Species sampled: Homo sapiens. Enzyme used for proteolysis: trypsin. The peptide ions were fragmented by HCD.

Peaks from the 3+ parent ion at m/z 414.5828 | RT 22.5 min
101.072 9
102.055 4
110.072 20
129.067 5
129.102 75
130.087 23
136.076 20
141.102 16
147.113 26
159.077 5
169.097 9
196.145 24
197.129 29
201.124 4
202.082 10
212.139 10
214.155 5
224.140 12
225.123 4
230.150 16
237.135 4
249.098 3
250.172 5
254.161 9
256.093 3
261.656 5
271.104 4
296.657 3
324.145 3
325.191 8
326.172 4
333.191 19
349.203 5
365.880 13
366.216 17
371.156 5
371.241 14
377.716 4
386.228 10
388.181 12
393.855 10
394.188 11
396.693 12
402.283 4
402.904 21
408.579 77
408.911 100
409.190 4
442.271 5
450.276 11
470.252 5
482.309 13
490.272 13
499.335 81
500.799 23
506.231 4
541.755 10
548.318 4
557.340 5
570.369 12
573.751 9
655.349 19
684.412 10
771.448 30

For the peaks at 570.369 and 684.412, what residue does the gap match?
The observed gap, 114.043, agrees with the residue mass of asparagine (N), 114.043.

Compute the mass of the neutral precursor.
Mass (neutral) 1240.727 Da, computed as (m/z − 1.00728) × 3.

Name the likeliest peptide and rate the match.
QLTKSNAPRVK
Posterior probability: 0.99
Could also be: none close

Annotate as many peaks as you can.
408.911 prec-NH3+++, 499.335 y4+, 408.579 prec-H2O+++, 129.102 y1-H2O+, 771.448 y7+, 147.113 y1+, 500.799 y9++, 130.087 y1-NH3+, 141.102 internal AP-CO, 230.150 internal TK, 490.272 b9-NH3++, 482.309 y4-NH3+, 224.140 b2-H2O+, 570.369 y5+, 450.276 y8++, 386.228 y7++, 212.139 internal TK-H2O, 684.412 y6+, 202.082 internal SN, 254.161 internal PR, 101.072 a1+, 169.097 internal AP, 325.191 b3-H2O+, 214.155 a2+, 250.172 y4++, 557.340 y10++, 225.123 b2-NH3+, 548.318 b10++, 402.283 y3+, 377.716 y7-NH3++, 326.172 b3-NH3+

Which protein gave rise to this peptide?
Glutamate dehydrogenase 2, mitochondrial (GLUD2, P49448), residues 387 to 397; the same sequence is also encoded elsewhere (other genes: 1).

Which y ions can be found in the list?
y1, y3, y4, y5, y6, y7, y8, y9 and y10.

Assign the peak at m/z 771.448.
The peak at m/z 771.448 comes from y7+, that is, the last 7 residues (SNAPRVK), charge 1+.